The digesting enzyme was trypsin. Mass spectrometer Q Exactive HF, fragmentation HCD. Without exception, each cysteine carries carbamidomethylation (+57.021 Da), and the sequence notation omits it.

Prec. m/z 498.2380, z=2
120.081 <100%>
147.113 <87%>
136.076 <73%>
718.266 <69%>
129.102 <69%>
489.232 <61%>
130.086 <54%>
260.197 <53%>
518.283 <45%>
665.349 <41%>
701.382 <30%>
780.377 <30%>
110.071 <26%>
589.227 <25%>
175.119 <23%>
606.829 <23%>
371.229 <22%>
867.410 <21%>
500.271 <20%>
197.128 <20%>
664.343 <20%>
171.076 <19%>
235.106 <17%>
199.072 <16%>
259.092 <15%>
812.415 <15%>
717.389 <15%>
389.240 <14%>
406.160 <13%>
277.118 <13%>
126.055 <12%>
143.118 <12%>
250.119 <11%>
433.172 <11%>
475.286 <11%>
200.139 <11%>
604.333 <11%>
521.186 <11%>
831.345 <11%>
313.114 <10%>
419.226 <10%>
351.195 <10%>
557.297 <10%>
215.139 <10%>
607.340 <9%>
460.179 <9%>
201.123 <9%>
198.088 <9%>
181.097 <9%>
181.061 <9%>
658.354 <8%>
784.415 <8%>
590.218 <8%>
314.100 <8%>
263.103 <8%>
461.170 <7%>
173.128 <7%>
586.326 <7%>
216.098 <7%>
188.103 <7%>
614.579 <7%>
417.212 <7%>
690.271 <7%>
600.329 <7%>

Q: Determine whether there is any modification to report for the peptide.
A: No.

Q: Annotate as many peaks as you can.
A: 147.113 = y1, 260.197 = y2, 389.240 = y3, 518.283 = y4, 665.349 = y5, 780.377 = y6, 867.410 = y7, 216.098 = b2, 129.102 = y1-H2O, 130.086 = y1-NH3, 371.229 = y3-H2O, 500.271 = y4-H2O, 198.088 = b2-H2O, 199.072 = b2-NH3, 313.114 = b3-H2O, 314.100 = b3-NH3, 460.179 = b4-H2O, 461.170 = b4-NH3, 589.227 = b5-H2O, 718.266 = b6-H2O, 831.345 = b7-H2O, 188.103 = a2, 489.232 = prec-H2O++, 235.106 = internal-DF-CO, 259.092 = internal-EE, 263.103 = internal-DF, 277.118 = internal-FE, 406.160 = internal-FEE, 521.186 = internal-DFEE, 120.081 = imm F

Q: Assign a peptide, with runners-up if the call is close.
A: QSDFEEIK
Estimated probability: 0.99

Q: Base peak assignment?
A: m/z 120.081 is assigned as imm F, that is, the immonium ion of phenylalanine.

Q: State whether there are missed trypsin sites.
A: The peptide contains none.